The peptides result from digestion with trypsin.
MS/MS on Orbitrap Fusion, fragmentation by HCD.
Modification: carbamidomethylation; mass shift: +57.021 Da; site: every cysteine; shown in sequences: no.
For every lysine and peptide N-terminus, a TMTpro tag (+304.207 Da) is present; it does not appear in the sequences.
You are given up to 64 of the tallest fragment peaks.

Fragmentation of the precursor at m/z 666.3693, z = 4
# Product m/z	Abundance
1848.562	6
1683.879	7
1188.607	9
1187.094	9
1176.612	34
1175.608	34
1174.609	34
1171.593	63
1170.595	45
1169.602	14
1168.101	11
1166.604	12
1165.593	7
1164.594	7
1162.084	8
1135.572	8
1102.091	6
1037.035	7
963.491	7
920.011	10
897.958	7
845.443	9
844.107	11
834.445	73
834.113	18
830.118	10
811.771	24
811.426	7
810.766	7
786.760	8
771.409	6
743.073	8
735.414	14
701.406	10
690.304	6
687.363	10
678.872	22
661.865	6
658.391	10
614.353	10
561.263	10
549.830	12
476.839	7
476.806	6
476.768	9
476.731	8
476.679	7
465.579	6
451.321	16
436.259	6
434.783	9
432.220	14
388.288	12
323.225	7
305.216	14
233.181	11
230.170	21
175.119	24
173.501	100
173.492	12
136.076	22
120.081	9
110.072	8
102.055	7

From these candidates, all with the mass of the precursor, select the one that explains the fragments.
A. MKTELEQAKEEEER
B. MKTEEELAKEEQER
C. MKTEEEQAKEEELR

Choose B, MKTEEELAKEEQER. The matched b and y ions number 7 for A, 15 for B and 9 for C.

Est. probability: 99%
Fragment ions: 1176.61 = y_7-17; 175.12 = y_1; 678.87 = b_6^2; 735.41 = b_7^2; 305.22 = cleaved tag; 432.22 = y_3; 549.83 = b_4^2; 658.39 = b_9^3; 701.41 = b_10^3; 830.12 = b_13^3; 561.26 = y_4; 614.35 = b_5^2; 434.78 = b_2^2; 743.07 = y_13^3; 897.96 = y_12^2; 102.06 = Imm-E; 436.26 = b_1; 690.30 = y_5; 661.87 = precursor-18^4